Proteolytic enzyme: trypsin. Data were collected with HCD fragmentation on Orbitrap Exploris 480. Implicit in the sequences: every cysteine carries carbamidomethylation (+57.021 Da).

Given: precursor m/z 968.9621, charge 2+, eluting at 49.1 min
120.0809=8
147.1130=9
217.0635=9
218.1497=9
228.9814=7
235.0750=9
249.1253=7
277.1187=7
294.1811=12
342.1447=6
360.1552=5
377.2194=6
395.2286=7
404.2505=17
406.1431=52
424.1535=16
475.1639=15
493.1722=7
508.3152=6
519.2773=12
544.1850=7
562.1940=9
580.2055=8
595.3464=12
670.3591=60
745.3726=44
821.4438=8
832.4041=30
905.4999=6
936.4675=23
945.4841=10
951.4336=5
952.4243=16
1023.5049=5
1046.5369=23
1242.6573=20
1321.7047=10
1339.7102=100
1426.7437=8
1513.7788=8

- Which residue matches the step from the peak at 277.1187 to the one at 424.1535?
  The two peaks differ by 147.0348; this matches methionine (M) with oxidation, residue mass 147.0354.

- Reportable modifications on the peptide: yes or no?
  Yep: oxidation on M3.

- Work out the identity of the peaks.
  147.1130 (y1), 218.1497 (y2), 404.2505 (y4), 519.2773 (y5), 745.3726 (y7), 832.4041 (y8), 945.4841 (y9), 1046.5369 (y10), 1242.6573 (y12), 1339.7102 (y13), 670.3591 (y13++), 1426.7437 (y14), 1513.7788 (y15), 277.1187 (b2), 424.1535 (b3), 1321.7047 (y13-H2O), 360.1552 (b3-CH4SO), 406.1431 (b3-H2O), 493.1722 (b4-H2O), 580.2055 (b5-H2O), 249.1253 (a2), 217.0635 (int(M(ox)S-H2O)), 235.0750 (int(M(ox)S)), 294.1811 (int(PPV)), 395.2286 (int(PPVT)), 508.3152 (int(PPVTL)), 595.3464 (int(PPVTLS)), 120.0809 (imm. F)

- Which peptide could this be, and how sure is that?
  EFM(ox)SSPPVTLSPEDSVAK [99%]